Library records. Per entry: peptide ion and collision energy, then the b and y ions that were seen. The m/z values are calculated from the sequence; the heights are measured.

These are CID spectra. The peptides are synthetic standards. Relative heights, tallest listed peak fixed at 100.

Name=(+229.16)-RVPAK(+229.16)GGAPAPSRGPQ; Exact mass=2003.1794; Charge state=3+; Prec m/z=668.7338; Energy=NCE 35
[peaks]
244.129   6 <y2>, 301.151   7 <y3>, 321.172   3 <y6++>, 327.218   1 <b4++>, 386.271   24 <b1>, 440.735   7 <y9++>, 457.252   7 <y4>, 469.246   2 <y10++>, 485.340   7 <b2>, 497.757   8 <y11++>,
505.847   16 <b5++>, 534.358   8 <b6++>, 544.284   3 <y5>, 562.869   63 <b7++>, 582.393   20 <b3>, 598.387   96 <b8++>, 641.337   34 <y6>, 646.914   45 <b9++>, 653.430   55 <b4>, 676.386   3 <y12++>,
682.432   52 <b10++>, 711.904   4 <y13++>, 712.374   6 <y7>, 730.959   3 <b11++>, 760.431   69 <y14++>, 774.475   16 <b12++>, 809.426   100 <y8>, 852.525   15 <b13++>, 880.464   11 <y9>, 881.036   5 <b14++>,
929.562   4 <b15++>, 937.485   5 <y10>, 994.506   10 <y11>, 1010.688   1 <b5>, 1124.730   1 <b7>, 1195.768   5 <b8>, 1363.857   4 <b10>

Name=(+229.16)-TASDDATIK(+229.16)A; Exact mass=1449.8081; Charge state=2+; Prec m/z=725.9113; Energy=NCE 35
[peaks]
331.218   21 <b1>, 402.255   17 <b2>, 447.313   52 <y2>, 489.287   13 <b3>, 525.287   1 <y8++>, 560.397   21 <y3>, 604.314   100 <b4>, 661.445   22 <y4>, 681.387   54 <b9++>, 719.341   64 <b5>,
732.482   92 <y5>, 790.378   15 <b6>, 847.509   82 <y6>, 891.426   22 <b7>, 962.536   12 <y7>, 1004.510   20 <b8>, 1049.568   22 <y8>, 1120.605   23 <y9>

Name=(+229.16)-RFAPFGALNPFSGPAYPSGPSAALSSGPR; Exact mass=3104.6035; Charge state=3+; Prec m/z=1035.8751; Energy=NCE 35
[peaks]
386.271   1 <b1>, 416.225   1 <y4>, 471.754   1 <y10++>, 488.782   1 <b7++>, 503.257   3 <y5>, 533.340   1 <b2>, 545.324   3 <b8++>, 592.307   8 <y13++>, 602.345   14 <b9++>, 604.377   3 <b3>,
616.341   3 <y6>, 650.872   5 <b10++>, 673.839   6 <y14++>, 687.378   5 <y7>, 724.406   6 <b11++>, 758.416   5 <y8>, 767.922   8 <b12++>, 786.394   4 <y17++>, 796.433   6 <b13++>, 829.910   1 <y18++>,
844.959   3 <b14++>, 845.448   4 <y9>, 848.498   3 <b5>, 880.478   42 <b15++>, 903.444   2 <y19++>, 905.519   2 <b6>, 942.500   9 <y10>, 951.971   8 <y20++>, 962.009   100 <b16++>, 976.557   5 <b7>,
999.522   25 <y11>, 1008.992   12 <y21++>, 1010.536   10 <b17++>, 1054.052   3 <b18++>, 1065.534   1 <y22++>, 1082.562   3 <b19++>, 1086.554   6 <y12>, 1089.641   5 <b8>, 1131.089   2 <b20++>, 1174.605   3 <b21++>,
1183.607   96 <y13>, 1203.098   3 <y25++>, 1203.684   22 <b9>, 1210.123   6 <b22++>, 1245.642   3 <b23++>, 1251.624   6 <y26++>, 1287.143   1 <y27++>, 1300.736   1 <b10>, 1302.184   3 <b24++>, 1345.700   3 <b25++>,
1346.670   12 <y14>, 1360.677   6 <y28++>, 1389.216   2 <b26++>, 1417.707   3 <y15>, 1447.805   4 <b11>, 1466.253   3 <b28++>, 1514.760   8 <y16>, 1534.837   5 <b12>, 1571.781   8 <y17>, 1591.858   8 <b13>,
1658.813   6 <y18>, 1759.948   3 <b15>, 1902.934   3 <y20>, 1923.011   5 <b16>

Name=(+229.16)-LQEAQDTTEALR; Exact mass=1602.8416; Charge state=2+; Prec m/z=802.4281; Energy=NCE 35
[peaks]
343.254   17 <b1>, 359.240   14 <y3>, 471.313   16 <b2>, 488.283   1 <y4>, 589.330   4 <y5>, 600.355   39 <b3>, 631.305   2 <y11++>, 671.393   19 <b4>, 690.378   93 <y6>, 914.478   100 <b6>,
933.464   9 <y8>, 1004.501   32 <y9>, 1015.526   11 <b7>, 1116.573   6 <b8>, 1133.543   15 <y10>, 1245.616   25 <b9>, 1261.602   19 <y11>, 1316.653   10 <b10>, 1429.737   10 <b11>

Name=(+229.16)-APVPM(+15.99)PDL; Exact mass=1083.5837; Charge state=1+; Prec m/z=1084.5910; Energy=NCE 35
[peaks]
344.182   7 <y3>, 398.260   6 <b2>, 491.217   1 <y4>, 497.328   100 <b3>, 588.270   67 <y5>, 594.381   2 <b4>, 741.417   32 <b5>, 784.391   68 <y7>, 838.469   1 <b6>, 953.496   75 <b7>

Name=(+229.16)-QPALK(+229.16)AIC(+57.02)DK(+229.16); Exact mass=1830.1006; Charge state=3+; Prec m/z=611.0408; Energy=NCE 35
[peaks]
358.229   21 <b1>, 376.276   20 <y1>, 491.303   2 <y2>, 498.834   10 <b5++>, 526.319   2 <b3>, 534.352   12 <b6++>, 590.895   9 <b7++>, 596.860   5 <y6++>, 639.403   4 <b4>, 651.333   11 <y3>,
653.402   4 <y7++>, 670.910   3 <b8++>, 688.920   2 <y8++>, 728.423   35 <b9++>, 737.447   100 <y9++>, 764.417   5 <y4>, 835.455   6 <y5>